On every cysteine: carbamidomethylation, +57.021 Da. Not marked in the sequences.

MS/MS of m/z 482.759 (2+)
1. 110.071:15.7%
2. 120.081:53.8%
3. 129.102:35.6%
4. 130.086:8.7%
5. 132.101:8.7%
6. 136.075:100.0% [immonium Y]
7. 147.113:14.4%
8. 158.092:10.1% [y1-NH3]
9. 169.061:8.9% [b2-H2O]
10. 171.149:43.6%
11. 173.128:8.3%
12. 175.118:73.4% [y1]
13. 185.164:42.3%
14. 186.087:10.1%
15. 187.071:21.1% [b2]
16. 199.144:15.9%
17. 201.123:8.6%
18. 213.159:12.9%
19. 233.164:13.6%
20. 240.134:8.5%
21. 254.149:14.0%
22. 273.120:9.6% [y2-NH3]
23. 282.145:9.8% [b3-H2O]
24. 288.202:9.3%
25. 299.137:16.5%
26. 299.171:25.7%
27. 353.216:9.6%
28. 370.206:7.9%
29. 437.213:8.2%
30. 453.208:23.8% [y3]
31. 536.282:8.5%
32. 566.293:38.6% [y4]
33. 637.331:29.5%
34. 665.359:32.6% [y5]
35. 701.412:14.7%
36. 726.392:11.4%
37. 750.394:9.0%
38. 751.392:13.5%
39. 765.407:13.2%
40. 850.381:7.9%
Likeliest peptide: EGIVLYDR (prob. 0.99)
Modifications: none; Intensity explained: 40%; Bonds covered: 5 of 7; Observed mass: 963.503 Da; Order not shown by the fragments: E1-G2, Y6-D7

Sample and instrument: Peptides were produced with trypsin as the protease. Precursors were fragmented using HCD; instrument: Q Exactive.